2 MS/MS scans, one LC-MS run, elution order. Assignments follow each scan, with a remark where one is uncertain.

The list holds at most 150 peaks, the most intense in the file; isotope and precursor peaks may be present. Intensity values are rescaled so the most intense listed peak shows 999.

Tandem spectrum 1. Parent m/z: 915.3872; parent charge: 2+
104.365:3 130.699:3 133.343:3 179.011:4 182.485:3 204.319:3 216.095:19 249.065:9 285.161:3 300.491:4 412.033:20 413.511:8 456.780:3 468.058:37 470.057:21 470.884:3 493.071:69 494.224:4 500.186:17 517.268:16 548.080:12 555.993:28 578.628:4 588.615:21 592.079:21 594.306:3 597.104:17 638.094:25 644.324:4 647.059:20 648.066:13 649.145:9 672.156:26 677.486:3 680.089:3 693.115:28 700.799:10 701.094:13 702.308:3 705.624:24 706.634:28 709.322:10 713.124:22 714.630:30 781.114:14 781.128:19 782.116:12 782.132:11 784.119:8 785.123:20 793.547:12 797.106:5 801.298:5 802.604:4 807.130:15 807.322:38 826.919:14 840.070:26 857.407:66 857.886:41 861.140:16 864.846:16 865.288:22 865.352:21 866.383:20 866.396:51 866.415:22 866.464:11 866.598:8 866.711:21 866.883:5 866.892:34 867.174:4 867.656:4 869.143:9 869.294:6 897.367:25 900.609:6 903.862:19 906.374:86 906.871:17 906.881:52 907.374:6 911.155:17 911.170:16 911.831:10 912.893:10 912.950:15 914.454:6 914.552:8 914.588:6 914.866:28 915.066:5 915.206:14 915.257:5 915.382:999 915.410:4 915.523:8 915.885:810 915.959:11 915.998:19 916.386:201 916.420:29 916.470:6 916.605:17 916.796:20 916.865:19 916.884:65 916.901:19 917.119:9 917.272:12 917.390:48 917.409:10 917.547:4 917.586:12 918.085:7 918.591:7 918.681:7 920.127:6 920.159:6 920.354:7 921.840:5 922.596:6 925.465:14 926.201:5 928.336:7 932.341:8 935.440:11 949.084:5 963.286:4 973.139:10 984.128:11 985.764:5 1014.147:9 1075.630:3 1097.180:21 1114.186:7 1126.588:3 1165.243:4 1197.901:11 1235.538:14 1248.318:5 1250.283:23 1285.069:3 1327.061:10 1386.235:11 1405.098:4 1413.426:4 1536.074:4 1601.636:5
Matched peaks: -
Candidate: unassigned

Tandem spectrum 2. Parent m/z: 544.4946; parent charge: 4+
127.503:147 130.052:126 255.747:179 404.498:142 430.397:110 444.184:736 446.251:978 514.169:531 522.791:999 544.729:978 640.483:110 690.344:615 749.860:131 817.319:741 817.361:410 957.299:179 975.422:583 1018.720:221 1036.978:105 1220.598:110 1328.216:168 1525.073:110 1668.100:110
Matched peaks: -
Candidate: unassigned

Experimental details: Sample from Homo sapiens. HEK293T cells expressing GFP-fused SRC kinase domain variants were compared with GFP-only control cells. Phosphopeptides were enriched and analysed by phosphoproteomics to study the effects of the variants. Experimental condition: strain: HEK293T; material: cell lysate; extract: TiO2 phosphopeptide enrichment. Enzymatic digestion was performed using trypsin.